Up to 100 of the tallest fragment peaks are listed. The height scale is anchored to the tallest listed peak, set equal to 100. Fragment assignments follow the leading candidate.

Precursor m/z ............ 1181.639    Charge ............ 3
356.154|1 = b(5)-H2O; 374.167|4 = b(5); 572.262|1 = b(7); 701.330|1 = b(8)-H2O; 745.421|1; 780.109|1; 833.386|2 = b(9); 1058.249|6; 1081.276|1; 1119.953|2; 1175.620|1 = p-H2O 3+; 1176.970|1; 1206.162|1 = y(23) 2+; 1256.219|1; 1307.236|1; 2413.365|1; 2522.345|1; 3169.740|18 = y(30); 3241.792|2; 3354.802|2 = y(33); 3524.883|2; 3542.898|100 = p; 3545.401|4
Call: STGGAPTFNVTVTMTAKTLVLLMGKEGVHGGLINK
Est. probability: 0.60
Could also be: something unlisted, 0.40
Measured neutral mass: 3541.895 Da

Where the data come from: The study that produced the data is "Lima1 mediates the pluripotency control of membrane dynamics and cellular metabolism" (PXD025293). This sample is of Mus musculus origin. enzyme=trypsin. MS instrument: timsTOF Pro. Charge deconvolution was applied to those fragments whose charge was readable.